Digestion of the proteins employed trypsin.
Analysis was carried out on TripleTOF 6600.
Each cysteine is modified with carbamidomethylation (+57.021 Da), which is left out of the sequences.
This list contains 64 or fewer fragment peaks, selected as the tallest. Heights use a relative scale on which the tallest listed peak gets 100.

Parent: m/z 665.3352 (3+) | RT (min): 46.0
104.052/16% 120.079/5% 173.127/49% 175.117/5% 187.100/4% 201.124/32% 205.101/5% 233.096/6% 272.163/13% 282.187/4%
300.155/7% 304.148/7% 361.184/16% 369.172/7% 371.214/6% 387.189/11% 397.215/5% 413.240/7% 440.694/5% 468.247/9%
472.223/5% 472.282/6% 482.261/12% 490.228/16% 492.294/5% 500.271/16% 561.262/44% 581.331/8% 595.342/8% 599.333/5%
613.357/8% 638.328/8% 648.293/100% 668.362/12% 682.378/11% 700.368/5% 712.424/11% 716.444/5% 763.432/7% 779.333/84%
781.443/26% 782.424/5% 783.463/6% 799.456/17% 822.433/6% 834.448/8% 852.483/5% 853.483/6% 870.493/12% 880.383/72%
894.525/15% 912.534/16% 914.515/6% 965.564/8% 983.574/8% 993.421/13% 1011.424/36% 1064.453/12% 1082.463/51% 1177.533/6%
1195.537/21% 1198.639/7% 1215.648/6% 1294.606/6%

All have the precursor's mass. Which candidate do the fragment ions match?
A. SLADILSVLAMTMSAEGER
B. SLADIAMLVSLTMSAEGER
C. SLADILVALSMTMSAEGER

Candidate A, SLADILSVLAMTMSAEGER.

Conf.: 0.99
Peak annotations: 175.12 [y1], 361.18 [y3], 490.23 [y4], 561.26 [y5], 648.29 [y6], 779.33 [y7], 880.38 [y8], 440.69 [y8^2], 1011.42 [y9], 1082.46 [y10], 1195.54 [y11], 1294.61 [y12], 201.12 [b2], 272.16 [b3], 387.19 [b4], 500.27 [b5], 613.36 [b6], 799.46 [b8], 912.53 [b9], 983.57 [b10], 1215.65 [b12], 472.22 [y4-H2O], 993.42 [y9-H2O], 1064.45 [y10-H2O], 1177.53 [y11-H2O], 369.17 [b4-H2O], 482.26 [b5-H2O], 595.34 [b6-H2O], 682.38 [b7-H2O], 781.44 [b8-H2O], 894.53 [b9-H2O], 965.56 [b10-H2O], 173.13 [a2], 205.10 [int(MT-CO)], 233.10 [int(MT)], 300.16 [int(LAD)], 413.24 [int(LADI)], 104.05 [immonium M]